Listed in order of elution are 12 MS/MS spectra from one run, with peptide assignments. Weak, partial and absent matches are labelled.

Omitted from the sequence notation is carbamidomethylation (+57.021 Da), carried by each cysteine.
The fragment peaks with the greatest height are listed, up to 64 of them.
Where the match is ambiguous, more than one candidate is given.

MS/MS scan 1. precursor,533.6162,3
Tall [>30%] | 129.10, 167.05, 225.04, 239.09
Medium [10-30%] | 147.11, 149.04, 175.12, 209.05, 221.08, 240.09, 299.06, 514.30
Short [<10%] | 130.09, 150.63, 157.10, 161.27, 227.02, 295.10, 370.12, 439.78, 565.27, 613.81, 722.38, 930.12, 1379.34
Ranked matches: unknown

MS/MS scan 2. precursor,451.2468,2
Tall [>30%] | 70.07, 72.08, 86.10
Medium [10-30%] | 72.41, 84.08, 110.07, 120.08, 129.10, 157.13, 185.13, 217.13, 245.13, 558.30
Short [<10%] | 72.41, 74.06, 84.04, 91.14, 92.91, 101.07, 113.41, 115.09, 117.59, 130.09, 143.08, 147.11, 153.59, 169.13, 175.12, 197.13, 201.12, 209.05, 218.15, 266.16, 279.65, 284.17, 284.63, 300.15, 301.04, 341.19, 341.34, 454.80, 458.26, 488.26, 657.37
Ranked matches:
1. FPVPAASGR (30%)
Interpreted peaks: y1 (175.12), y6 (558.30), y6++ (279.65), y7 (657.37), b2 (245.13), a2 (217.13), P immonium (70.07), V immonium (72.08), F immonium (120.08)

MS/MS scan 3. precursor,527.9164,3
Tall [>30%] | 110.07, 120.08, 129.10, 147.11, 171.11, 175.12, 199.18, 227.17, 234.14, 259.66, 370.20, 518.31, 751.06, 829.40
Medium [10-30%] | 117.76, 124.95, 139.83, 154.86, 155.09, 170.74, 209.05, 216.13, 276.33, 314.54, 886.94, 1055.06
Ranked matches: no confident match

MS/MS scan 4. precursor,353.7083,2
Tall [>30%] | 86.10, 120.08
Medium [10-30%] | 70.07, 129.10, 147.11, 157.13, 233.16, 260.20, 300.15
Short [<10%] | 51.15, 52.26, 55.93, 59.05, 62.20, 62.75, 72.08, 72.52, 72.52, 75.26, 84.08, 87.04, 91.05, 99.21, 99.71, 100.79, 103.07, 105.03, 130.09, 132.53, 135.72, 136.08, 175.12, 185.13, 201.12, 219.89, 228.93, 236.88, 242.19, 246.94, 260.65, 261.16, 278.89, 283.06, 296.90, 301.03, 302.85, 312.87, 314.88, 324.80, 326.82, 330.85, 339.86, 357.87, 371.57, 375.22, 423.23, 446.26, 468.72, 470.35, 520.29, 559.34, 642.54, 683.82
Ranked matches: none found

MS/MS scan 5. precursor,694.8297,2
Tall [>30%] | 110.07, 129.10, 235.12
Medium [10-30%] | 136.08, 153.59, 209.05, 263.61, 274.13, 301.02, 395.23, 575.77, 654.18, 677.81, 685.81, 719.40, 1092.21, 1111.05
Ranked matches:
1. HPTSGAWQEFTK (60%)
Interpreted peaks: y3 (395.23), b2 (235.12), y1-H2O (129.10), H immonium (110.07)

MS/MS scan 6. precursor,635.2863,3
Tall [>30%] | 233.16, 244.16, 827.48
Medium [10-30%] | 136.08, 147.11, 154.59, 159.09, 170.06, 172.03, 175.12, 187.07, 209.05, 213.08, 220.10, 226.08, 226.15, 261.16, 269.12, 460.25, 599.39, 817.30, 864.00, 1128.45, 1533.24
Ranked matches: no confident match

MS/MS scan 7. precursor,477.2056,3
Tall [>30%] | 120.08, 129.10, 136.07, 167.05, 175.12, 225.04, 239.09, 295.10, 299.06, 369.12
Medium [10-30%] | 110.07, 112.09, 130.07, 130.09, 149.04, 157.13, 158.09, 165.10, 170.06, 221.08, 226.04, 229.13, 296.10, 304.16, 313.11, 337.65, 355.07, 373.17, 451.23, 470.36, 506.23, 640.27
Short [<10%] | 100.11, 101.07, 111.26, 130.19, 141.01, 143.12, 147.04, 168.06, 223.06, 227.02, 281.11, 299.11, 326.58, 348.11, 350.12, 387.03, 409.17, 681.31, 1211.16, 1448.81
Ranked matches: no peptide assigned

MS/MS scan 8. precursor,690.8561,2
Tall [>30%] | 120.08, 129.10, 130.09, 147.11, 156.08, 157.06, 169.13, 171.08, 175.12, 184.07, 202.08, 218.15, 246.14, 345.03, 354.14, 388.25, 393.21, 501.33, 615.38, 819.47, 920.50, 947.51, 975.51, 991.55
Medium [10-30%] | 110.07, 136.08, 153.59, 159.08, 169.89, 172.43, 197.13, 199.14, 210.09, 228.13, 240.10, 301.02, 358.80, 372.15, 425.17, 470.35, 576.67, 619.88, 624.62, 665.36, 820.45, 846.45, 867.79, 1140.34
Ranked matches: no confident match

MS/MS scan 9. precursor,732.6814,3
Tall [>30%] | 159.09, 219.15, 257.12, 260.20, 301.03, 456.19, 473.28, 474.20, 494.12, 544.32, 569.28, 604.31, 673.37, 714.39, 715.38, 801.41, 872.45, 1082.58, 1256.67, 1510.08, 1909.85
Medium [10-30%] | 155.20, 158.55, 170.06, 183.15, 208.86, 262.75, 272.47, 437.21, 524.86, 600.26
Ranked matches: not identified

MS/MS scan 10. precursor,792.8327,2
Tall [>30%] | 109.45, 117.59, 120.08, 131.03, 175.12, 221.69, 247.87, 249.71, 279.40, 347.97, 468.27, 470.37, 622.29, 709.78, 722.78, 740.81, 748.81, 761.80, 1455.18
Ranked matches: no peptide assigned

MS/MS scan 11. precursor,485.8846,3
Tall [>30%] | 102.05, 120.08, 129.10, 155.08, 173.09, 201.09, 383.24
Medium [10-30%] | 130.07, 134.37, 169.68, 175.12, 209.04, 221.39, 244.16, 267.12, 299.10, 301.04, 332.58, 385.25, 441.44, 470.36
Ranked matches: unassigned

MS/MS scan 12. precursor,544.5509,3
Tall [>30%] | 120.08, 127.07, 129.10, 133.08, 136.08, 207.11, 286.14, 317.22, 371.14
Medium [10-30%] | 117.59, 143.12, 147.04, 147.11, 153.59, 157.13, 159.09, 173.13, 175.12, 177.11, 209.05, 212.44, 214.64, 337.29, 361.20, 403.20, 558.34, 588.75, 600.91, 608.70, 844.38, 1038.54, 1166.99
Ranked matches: no confident match

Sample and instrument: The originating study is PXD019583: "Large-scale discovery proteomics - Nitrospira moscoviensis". Sampled organism(s): Nitrospira moscoviensis. Experimental condition: run type: fraction series; strain: M-1; genome: NZ_CP011801.1; material: cells; medium: NOB mineral salts medium with nitrite; setting: membrane bioreactor, steady state; extract: soluble protein fraction, high pH reversed-phase fractionated; fraction: high pH fraction 5. The digesting enzyme was trypsin. Spectrometer: Q Exactive.